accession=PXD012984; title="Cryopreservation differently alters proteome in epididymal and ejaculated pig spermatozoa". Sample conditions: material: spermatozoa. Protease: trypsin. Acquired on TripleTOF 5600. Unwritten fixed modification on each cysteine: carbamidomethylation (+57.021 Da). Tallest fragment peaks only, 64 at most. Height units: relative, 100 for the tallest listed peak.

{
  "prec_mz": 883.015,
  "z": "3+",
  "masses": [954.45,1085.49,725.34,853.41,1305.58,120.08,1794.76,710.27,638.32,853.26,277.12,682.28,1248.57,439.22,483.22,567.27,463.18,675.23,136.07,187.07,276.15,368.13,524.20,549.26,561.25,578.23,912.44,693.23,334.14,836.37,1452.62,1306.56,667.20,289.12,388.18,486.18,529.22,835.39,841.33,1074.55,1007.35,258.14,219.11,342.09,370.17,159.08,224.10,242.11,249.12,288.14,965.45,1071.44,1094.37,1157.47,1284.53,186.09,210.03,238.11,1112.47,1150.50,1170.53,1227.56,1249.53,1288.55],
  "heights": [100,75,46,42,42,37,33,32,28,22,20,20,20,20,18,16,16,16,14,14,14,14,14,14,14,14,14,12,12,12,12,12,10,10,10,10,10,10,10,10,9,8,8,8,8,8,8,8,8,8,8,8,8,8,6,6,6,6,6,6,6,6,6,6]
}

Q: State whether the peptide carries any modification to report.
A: Yes. Modification(s): oxidation on M12.

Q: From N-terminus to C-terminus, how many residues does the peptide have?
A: A total of 23 residues.

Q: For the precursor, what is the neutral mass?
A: It is 2646.023 Da, since (m/z − 1.00728) × 3 gives that value.

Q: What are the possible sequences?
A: DAFEDDCPGSTM[Oxidation]GYMTQSAQYEK
ID confidence: confident, 99%

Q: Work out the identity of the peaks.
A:
120.08  imm F
136.07  imm Y
159.08  a2
187.07  b2
219.11  AF internal
224.10  PGS-H2O internal
242.11  PGS internal
258.14  y2-H2O
276.15  y2
334.14  b3
368.13  M[Oxidation]GY internal
388.18  TQSA internal
439.22  y3
463.18  b4
549.26  y4-H2O
567.27  y4
638.32  y5
675.23  b6-H2O
693.23  b6
725.34  y6
835.39  y7-H2O
836.37  y7-NH3
853.26  b7
853.41  y7
954.45  y8
1007.35  b9
1085.49  y9
1094.37  b10
1157.47  y20++
1248.57  y10
1288.55  y11-NH3
1305.58  y11
1452.62  y12
1794.76  y16

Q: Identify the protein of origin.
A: A-kinase anchoring protein 4 (AKAP4, A0A286ZWH7), residues 571 to 593.

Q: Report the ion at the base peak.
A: For m/z 954.45, the assignment is y8: the last 8 residues (TQSAQYEK), charge 1+.

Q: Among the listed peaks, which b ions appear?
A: b2, b3, b4, b6, b7, b9 and b10.